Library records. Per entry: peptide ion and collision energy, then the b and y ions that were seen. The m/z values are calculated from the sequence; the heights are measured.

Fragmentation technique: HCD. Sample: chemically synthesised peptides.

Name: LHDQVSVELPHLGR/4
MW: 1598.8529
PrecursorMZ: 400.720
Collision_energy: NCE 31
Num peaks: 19
175.119 23 y1
232.140 8 y2
241.645 18 y4 2+
251.150 28 b2
290.172 53 y5 2+
340.672 3 b6 2+
345.224 16 y3
346.714 10 y6 2+
366.177 20 b3
411.235 9 y7 2+
460.769 5 y8 2+
482.283 14 y4
494.236 47 b4
504.285 5 y9 2+
579.336 100 y5
593.304 9 b5
680.336 1 b6
692.420 16 y6
821.463 24 y7

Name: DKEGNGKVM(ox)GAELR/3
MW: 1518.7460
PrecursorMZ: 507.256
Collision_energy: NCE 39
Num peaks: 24
175.119 47 y1
244.129 32 b2
288.203 92 y2
346.673 5 y6 2+
365.180 2 b7 2+
373.172 26 b3
396.208 4 y7 2+
414.714 2 b8 2+
417.246 14 y3
430.193 4 b4
460.255 13 y8 2+
488.283 13 y4
488.766 22 y9 2+
544.236 2 b5
545.304 100 y5
545.787 8 y10 2+
552.261 1 b11 2+
574.298 26 y11 2+
638.819 19 y12 2+
692.340 48 y6
729.353 5 b7
791.408 34 y7
919.503 3 y8
976.524 4 y9

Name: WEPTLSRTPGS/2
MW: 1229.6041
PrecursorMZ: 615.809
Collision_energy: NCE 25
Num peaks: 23
106.050 1 y1
260.124 4 y3
316.129 24 b2
359.198 1 y7 2+
361.172 1 y4
409.722 1 y8 2+
413.182 1 b3
458.248 100 y9 2+
486.251 1 b8 2+
514.230 1 b4
517.273 1 y5
522.770 1 y10 2+
534.777 1 b9 2+
563.288 1 b10 2+
604.305 7 y6
627.314 1 b5
714.346 1 b6
717.389 5 y7
818.437 4 y8
870.447 1 b7
915.489 46 y9
971.495 2 b8
1044.532 1 y10

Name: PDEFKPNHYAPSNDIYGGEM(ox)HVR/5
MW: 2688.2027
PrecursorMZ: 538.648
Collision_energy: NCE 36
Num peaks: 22
175.119 61 y1
213.087 42 b2
274.187 34 y2
279.644 8 y4 2+
342.130 45 b3
372.677 25 y6 2+
401.187 100 y7 2+
411.246 44 y3
482.719 92 y8 2+
483.227 70 b8 2+
489.198 22 b4
539.261 24 y9 2+
558.282 12 y4
564.759 37 b9 2+
600.278 69 b10 2+
692.320 7 b12 2+
744.346 31 y6
801.367 60 y7
806.855 24 b14 2+
964.431 8 y8
965.448 20 b8
1199.548 37 b10

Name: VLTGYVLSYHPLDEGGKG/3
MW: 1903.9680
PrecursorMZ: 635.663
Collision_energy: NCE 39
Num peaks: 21
131.081 4 y3 2+
204.134 14 y2
213.160 48 b2
261.156 10 y3
314.207 5 b3
318.177 17 y4
386.695 3 y8 2+
447.220 16 y5
455.225 15 y9 2+
534.292 3 b5
562.247 18 y6
580.273 5 y11 2+
636.815 7 y12 2+
675.331 9 y7
686.349 6 y13 2+
772.384 100 y8
909.442 16 y9
1072.506 7 y10
1159.538 20 y11
1272.622 16 y12
1371.690 3 y13

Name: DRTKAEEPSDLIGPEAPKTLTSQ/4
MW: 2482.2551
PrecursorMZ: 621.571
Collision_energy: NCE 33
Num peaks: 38
147.076 56 y1
234.108 28 y2
272.135 3 b2
335.156 3 y3
373.183 2 b3
387.721 7 y7 2+
415.704 6 b7 2+
423.240 1 y8 2+
464.230 5 b8 2+
501.278 3 b4
507.746 13 b9 2+
536.288 8 y10 2+
549.288 3 y5
564.798 3 y11 2+
565.260 56 b10 2+
572.315 4 b5
621.340 23 y12 2+
621.802 100 b11 2+
677.383 2 y6
678.344 14 b12 2+
679.348 5 b19 3+
701.358 10 b6
706.854 11 b13 2+
774.436 24 y7
819.902 4 b15 2+
827.438 1 y16 2+
830.400 19 b7
845.473 7 y8
855.421 3 b16 2+
927.453 1 b8
974.515 2 y9
1014.485 1 b9
1071.568 2 y10
1125.584 2 b21 2+
1128.589 3 y11
1129.512 5 b10
1242.596 3 b11
1355.680 1 b12

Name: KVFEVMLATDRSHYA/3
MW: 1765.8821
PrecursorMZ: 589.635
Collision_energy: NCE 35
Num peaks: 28
228.171 14 b2
253.118 37 y2
317.159 2 y5 2+
375.239 6 b3
390.177 5 y3
425.196 4 y7 2+
460.715 7 y8 2+
477.209 3 y4
504.282 8 b4
517.257 6 y9 2+
582.777 13 y10 2+
603.350 24 b5
632.311 12 y11 2+
633.310 23 y5
645.847 5 b11 2+
689.363 9 b12 2+
696.832 7 y12 2+
734.391 25 b6
748.337 14 y6
757.893 12 b13 2+
770.367 15 y13 2+
819.901 4 y14 2+
847.475 8 b7
849.385 59 y7
920.422 100 y8
1033.506 60 y9
1164.547 44 y10
1263.615 14 y11

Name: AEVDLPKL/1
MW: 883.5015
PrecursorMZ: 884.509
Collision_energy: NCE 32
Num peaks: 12
201.087 26 b2
260.197 17 y2
300.155 8 b3
357.250 100 y3
415.182 31 b4
470.334 13 y4
528.266 6 b5
585.361 5 y5
625.319 2 b6
684.429 5 y6
753.414 1 b7
813.472 1 y7

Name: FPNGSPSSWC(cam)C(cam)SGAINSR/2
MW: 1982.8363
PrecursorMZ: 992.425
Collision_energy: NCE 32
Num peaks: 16
175.119 28 y1
245.128 18 b2
359.171 18 b3
376.194 20 y3
503.225 15 b5
704.369 20 y7
741.317 22 y13 2+
864.399 21 y8
918.891 28 y17 2+
1024.430 32 y9
1210.509 18 y10
1297.541 19 y11
1384.573 19 y12
1481.626 100 y13
1568.658 18 y14
1625.679 21 y15

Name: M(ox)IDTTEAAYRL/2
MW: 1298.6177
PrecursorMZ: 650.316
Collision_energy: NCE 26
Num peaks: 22
132.102 1 y1
261.127 44 b2
288.203 11 y2
376.154 26 b3
412.219 1 y7 2+
451.266 16 y3
462.743 1 y8 2+
477.201 11 b4
522.303 21 y4
576.798 1 y10 2+
578.249 3 b5
584.769 10 b10 2+
593.341 30 y5
707.292 2 b6
722.383 27 y6
778.329 3 b7
823.431 30 y7
849.366 2 b8
924.479 33 y8
1012.429 1 b9
1039.505 100 y9
1152.589 8 y10